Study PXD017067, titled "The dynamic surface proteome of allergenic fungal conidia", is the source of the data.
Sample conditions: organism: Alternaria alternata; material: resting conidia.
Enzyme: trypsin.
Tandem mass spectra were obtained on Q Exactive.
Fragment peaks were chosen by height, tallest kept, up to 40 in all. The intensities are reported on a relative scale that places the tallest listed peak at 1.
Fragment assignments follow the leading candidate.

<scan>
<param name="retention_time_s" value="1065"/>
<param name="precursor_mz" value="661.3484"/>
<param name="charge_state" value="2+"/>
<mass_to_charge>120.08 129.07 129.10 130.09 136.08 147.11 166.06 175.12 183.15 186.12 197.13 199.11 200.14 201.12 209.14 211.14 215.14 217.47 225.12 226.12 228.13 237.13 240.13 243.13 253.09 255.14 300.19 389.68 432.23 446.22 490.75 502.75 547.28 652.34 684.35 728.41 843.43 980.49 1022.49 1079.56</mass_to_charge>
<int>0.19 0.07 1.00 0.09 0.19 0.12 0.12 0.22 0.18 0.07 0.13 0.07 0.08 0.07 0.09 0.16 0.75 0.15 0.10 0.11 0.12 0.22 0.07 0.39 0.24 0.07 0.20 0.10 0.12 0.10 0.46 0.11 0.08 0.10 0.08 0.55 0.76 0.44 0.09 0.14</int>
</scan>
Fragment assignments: y3 = 300.19 | y8 = 728.41 | y9 = 843.43 | y10 = 980.49 | y10^2+ = 490.75 | y11 = 1079.56 | b2 = 243.13 | b2-H2O = 225.12 | b10-H2O^2+ = 502.75 | a2 = 215.14 | p-H2O^2+ = 652.34 | internal GA = 129.07 | internal PL-CO = 183.15 | internal VH-CO = 209.14 | internal PL = 211.14 | internal GAP = 226.12 | internal VH = 237.13 | internal HD = 253.09
Assignment: EIVHDSGRGAPLA (85%)
PTMs: none
Calculated mass: 1320.6786 Da
Precursor error: +2.7 ppm
Cleavages seen: 5 of 12
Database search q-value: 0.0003
Precursor neutral mass: 1320.682 Da
Termini: one end was not made by the enzyme
Residues the ladder does not order: E1-I2, S6-A10, P11-A13